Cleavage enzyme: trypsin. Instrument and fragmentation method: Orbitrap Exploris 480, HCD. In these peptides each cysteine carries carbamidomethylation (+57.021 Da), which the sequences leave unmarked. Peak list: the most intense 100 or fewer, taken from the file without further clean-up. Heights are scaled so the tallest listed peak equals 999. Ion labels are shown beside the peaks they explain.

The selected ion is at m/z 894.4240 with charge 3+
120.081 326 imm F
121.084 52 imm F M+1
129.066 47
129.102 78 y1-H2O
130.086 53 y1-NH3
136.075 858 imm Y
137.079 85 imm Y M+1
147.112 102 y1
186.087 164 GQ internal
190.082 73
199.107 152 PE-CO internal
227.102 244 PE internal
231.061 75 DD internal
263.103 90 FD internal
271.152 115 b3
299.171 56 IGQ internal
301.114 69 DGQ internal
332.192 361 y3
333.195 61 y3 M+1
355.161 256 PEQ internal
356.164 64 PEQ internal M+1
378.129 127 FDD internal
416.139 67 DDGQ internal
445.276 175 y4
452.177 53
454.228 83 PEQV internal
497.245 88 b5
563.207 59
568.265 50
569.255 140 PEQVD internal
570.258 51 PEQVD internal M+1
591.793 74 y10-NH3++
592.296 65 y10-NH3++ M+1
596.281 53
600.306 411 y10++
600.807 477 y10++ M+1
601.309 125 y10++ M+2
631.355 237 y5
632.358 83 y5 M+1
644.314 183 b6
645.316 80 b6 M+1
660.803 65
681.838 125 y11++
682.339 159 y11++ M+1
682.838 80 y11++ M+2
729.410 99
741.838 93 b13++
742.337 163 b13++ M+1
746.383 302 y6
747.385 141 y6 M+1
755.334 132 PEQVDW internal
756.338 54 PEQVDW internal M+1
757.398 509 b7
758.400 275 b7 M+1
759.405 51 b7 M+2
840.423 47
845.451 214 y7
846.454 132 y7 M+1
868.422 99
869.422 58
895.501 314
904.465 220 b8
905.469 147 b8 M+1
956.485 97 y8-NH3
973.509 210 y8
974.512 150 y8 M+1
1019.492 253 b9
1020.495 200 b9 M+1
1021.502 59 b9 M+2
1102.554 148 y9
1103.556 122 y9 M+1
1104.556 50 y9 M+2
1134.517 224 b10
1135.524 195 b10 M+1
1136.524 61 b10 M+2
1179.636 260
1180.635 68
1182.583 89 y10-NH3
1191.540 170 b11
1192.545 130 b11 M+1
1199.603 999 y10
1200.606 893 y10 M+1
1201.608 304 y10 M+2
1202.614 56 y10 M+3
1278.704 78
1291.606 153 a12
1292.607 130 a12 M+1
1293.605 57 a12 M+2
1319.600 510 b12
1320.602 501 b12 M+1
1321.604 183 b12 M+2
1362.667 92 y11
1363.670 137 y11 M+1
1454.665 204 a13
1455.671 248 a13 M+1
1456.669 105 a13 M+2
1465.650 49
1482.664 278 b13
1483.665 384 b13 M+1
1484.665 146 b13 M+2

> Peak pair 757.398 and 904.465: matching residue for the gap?
The distance between the peaks is 147.067, which fits the residue mass of phenylalanine (F), 147.068.

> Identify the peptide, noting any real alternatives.
GGRPEFIFDDGQYPEQVDWIGQK
Certainty: confident
Lower-ranked matches: none

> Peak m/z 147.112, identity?
It is y1 at m/z 147.112: the last residue (K), charge 1+.

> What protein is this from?
RNB domain-containing protein (HID58_089999, A0ABQ7Y0M8, Brassica napus), residues 102 to 124 (not unique: other genes encoding it, 3).

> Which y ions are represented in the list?
y1, y3, y4, y5, y6, y7, y8, y9, y10 and y11.